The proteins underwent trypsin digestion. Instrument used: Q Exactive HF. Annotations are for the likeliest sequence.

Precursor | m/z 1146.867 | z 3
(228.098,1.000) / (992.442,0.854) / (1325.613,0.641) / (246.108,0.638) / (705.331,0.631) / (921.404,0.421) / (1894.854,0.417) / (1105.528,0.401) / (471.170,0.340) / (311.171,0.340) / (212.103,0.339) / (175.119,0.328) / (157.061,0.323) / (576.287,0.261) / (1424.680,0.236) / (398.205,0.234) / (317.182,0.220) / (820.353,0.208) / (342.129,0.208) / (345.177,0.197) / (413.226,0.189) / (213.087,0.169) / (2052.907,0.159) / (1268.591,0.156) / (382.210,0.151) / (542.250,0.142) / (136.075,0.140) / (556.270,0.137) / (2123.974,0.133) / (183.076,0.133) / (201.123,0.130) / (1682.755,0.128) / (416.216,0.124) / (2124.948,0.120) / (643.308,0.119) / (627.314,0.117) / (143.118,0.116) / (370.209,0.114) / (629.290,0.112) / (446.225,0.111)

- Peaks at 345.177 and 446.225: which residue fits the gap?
  With a residue mass of 101.048, threonine (T) matches the gap of 101.048.

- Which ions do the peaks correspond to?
  175.119 → y1 +R
413.226 → y3 +TH
576.287 → y4 +Y
705.331 → y5 +E
820.353 → y6 +D
921.404 → y7 +T
992.442 → y8 +A
1105.528 → y9 +I
1268.591 → y10 +Y
1325.613 → y11 +G
1424.680 → y12 +V
1682.755 → y14 +EE
1894.854 → y16 +PD
2052.907 → y18 +GT
246.108 → b3 +SSA
345.177 → b4 +V
446.225 → b5 +T
157.061 → b2-H2O
228.098 → b3-H2O
629.290 → b8-H2O
317.182 → a4
201.123 → VT internal
212.103 → PN internal
213.087 → PD internal
311.171 → PNV internal
342.129 → PDE internal
382.210 → PNVA internal
398.205 → SPNV internal
471.170 → PDEE internal
136.075 → Y immonium

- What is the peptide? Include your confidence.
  {"SSAVTGSGLGTSPNVAGTPDEEVGYIATDEYTHR": 0.99}

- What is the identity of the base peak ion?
  For m/z 228.098, the assignment is b3-H2O: the first 3 residues (SSA), charge 1+ after loss of water.

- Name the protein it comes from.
  Altered inheritance of mitochondria protein 21 (Aud_003354, A0A8E0QQ01, Aspergillus udagawae), residues 314 to 347 (shared; other genes: 6).

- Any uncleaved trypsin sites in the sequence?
  There are none.